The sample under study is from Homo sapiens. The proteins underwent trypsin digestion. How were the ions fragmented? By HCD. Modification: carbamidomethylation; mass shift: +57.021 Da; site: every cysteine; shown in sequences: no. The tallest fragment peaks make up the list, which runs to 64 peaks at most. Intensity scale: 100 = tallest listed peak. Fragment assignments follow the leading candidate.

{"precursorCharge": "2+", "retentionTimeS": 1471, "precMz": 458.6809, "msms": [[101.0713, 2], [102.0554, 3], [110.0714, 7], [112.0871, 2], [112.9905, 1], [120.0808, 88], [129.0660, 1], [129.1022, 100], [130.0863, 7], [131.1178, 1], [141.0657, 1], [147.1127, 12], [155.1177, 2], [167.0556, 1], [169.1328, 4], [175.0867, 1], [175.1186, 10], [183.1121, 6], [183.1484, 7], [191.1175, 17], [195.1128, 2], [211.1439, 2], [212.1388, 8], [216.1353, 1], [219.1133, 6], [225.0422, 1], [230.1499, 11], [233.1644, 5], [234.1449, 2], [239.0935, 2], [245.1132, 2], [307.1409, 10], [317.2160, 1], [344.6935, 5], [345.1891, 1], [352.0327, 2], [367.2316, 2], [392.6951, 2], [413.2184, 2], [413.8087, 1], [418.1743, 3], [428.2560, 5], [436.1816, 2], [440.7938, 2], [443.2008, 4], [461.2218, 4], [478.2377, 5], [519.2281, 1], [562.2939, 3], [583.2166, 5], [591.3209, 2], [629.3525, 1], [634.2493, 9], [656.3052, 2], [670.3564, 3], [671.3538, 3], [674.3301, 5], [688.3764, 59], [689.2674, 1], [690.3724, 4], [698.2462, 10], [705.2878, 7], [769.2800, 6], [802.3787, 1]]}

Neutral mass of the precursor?
Using (m/z − 1.00728) × 2, the mass is 915.347 Da.

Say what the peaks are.
* 147.1127 = y1
* 307.1409 = y2
* 436.1816 = y3
* 583.2166 = y4
* 698.2462 = y5
* 769.2800 = y6
* 219.1133 = b2
* 129.1022 = y1-H2O
* 130.0863 = y1-NH3
* 418.1743 = y3-H2O
* 634.2493 = y5-CH4SO
* 191.1175 = a2
* 102.0554 = immonium E
* 120.0808 = immonium F

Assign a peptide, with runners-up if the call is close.
FADM[Oxidation]ECK, 0.99

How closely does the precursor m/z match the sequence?
theoretical_mz=458.6806; error=+0.7 ppm.

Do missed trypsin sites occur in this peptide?
No missed cleavages.

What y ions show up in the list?
y1, y2, y3, y4, y5 and y6.